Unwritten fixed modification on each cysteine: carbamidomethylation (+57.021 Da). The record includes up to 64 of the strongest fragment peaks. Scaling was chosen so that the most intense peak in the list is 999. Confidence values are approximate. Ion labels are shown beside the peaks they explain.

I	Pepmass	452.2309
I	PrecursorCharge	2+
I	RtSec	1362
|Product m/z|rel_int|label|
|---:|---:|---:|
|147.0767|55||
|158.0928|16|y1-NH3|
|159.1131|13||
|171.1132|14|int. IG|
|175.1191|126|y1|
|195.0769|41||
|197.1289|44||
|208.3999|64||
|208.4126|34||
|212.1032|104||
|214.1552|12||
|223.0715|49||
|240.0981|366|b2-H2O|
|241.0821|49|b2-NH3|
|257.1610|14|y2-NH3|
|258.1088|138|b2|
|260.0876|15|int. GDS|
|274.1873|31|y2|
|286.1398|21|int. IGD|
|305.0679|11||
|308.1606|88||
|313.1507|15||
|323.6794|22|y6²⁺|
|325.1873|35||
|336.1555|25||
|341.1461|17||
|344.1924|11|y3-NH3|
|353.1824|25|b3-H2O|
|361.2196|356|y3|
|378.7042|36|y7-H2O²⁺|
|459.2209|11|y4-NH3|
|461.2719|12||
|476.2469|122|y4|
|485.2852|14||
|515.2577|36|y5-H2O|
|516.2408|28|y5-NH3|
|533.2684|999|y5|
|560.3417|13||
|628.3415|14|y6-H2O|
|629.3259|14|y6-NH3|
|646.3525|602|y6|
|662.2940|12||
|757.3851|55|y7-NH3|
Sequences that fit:
- EQIGDSVR [very strong]
Formula: C36H62N12O15
Calculated monoisotopic mass: 902.4458 Da
Precursor mass error: +1.6 ppm
Bonds covered: 6 of 7
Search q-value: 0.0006
Measured neutral mass: 902.447 Da

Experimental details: The sample originates from Mus musculus. Protease for the digest: trypsin. Acquired on Q Exactive HF with HCD.